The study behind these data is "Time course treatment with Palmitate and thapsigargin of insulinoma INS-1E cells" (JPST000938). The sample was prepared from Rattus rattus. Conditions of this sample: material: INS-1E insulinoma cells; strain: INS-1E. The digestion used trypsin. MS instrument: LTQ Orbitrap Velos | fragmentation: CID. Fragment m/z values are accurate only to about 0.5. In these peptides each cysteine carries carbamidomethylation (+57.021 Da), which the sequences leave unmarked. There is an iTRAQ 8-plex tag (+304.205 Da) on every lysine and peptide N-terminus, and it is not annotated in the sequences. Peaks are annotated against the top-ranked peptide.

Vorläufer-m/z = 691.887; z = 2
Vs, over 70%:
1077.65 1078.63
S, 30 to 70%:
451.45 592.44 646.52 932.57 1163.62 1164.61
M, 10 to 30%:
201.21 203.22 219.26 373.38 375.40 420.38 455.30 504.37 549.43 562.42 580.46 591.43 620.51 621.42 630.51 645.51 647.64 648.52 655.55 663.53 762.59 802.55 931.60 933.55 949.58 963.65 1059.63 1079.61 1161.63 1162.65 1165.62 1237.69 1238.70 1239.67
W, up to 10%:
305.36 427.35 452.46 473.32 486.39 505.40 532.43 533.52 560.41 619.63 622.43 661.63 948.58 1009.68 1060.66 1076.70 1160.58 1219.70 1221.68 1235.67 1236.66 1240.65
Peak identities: 451.45 -> y1; 762.59 -> y4; 963.65 -> y6; 420.38 -> b1; 621.42 -> b3; 932.57 -> b6; 549.43 -> y2-NH3; 648.52 -> y3-NH3; 473.32 -> y6-H2O++; 452.46 -> y1 M+1; 622.43 -> b3 M+1; 933.55 -> b6 M+1
Best candidate: DSNPVDK - 0.75
Measured neutral mass: 1381.759 Da